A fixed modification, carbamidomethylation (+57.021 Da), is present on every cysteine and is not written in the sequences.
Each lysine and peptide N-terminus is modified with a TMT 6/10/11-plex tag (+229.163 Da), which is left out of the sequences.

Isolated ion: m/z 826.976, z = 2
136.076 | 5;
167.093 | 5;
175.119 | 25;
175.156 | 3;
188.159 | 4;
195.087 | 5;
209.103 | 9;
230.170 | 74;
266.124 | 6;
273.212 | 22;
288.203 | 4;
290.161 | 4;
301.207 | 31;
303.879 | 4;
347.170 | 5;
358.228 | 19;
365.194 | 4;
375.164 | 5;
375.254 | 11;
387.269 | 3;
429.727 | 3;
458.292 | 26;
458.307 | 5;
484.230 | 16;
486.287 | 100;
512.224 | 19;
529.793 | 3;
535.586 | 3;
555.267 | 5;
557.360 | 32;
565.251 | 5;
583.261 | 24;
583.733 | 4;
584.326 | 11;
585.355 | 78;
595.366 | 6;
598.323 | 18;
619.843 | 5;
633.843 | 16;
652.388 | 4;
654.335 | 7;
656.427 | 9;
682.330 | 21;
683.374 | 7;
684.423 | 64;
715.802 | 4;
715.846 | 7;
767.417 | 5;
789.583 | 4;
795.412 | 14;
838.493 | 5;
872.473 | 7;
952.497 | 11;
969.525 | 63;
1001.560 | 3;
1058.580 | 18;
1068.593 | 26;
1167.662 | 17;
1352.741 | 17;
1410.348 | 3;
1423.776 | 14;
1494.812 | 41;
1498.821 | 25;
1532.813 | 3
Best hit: GGQIVPGYGHAVLR
Match confidence: 0.65
Other candidates: GGQVIPGYGHAVLR (prob. 0.05)
Two adjacent residues could be the other way round.
Fragment assignments for the first candidate: 175.119 [y1], 288.203 [y2], 387.269 [y3], 458.307 [y4], 595.366 [y5], 652.388 [y6], 872.473 [y8], 969.525 [y9], 1068.593 [y10], 585.355 [b4], 684.423 [b5], 838.493 [b7], 1001.560 [b8], 1058.580 [b9], 598.323 [b10++], 633.843 [b11++], 683.374 [b12++], 952.497 [y9-NH3], 557.360 [a4], 656.427 [a5], 266.124 [int(GHA)], 365.194 [int(GHAV)], 375.164 [int(PGYG)], 512.224 [int(PGYGH)], 583.261 [int(PGYGHA)], 136.076 [immonium Y], 230.170 [cleaved tag]

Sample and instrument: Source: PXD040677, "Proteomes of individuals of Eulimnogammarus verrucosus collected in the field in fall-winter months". The sample: organism: Eulimnogammarus verrucosus; material: whole body; setting: lake littoral, field collected. The enzyme used for digestion was trypsin. What were the spectra measured on? Q Exactive HF. Fragment peaks have been charge-reduced to 1+ wherever their charge could be determined.